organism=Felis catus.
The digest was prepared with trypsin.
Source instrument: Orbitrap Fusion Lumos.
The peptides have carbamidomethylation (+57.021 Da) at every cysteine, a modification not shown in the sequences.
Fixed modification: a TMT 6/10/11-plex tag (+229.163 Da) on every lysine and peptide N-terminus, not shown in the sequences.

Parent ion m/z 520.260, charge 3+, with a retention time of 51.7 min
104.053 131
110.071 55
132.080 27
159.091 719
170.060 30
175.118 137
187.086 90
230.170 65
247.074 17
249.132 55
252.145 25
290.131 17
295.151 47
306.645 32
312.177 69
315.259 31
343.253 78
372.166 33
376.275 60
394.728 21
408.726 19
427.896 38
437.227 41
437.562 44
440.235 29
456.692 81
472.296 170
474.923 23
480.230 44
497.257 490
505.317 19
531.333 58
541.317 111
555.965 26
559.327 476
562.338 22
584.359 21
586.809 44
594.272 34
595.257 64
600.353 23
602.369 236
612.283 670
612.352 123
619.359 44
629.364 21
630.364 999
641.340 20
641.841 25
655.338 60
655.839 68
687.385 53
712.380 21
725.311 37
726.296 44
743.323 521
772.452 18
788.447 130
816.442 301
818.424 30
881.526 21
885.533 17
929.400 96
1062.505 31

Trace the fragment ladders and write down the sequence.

Converting the precursor at m/z 520.260 (3+) to neutral mass gives 1557.758 Da.

y series read C-terminus first; origin at water plus a proton (19.018):
y1 175.118: +156.100 = R
y2 312.177: +137.059 = H
y3 440.235: +128.058 = Q
y4 497.257: +57.022 = G
y5 612.283: +115.026 = D
y6 743.323: +131.040 = M
y7 929.400: +186.077 = W
Going from the last y ion to the whole peptide (MH+): 629.37 = an open gap

b fragments, read from the N-terminus, starting with one proton (1.007):
b1 343.253: +342.246 = L/I with the terminal +229.16
b2 472.296: +129.043 = E
b3 559.327: +87.031 = S
b4 630.364: +71.037 = A
b5 816.442: +186.078 = W
b7 1062.505: +246.063 = a gap that may be D + M (this step gives no order)

IESAWMDGQHR is the matched peptide, and its calculated mass is 1557.756 Da. The masses do not tell L from I, so that choice is not read from the ladders.

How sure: confident
Labelled peaks: 175.118 [y(1)], 312.177 [y(2)], 440.235 [y(3)], 497.257 [y(4)], 249.132 [y(4)(2+)], 612.283 [y(5)], 306.645 [y(5)(2+)], 743.323 [y(6)], 372.166 [y(6)(2+)], 929.400 [y(7)], 343.253 [b(1)], 472.296 [b(2)], 559.327 [b(3)], 630.364 [b(4)], 816.442 [b(5)], 1062.505 [b(7)], 295.151 [y(2)-NH3], 480.230 [y(4)-NH3], 594.272 [y(5)-H2O], 595.257 [y(5)-NH3], 725.311 [y(6)-H2O], 726.296 [y(6)-NH3], 456.692 [y(7)-NH3(2+)], 541.317 [b(3)-H2O], 612.352 [b(4)-H2O], 315.259 [a(1)], 531.333 [a(3)], 602.369 [a(4)], 788.447 [a(5)], 247.074 [internal MD], 104.053 [imm(M)], 110.071 [imm(H)], 159.091 [imm(W)], 230.170 [tag ion]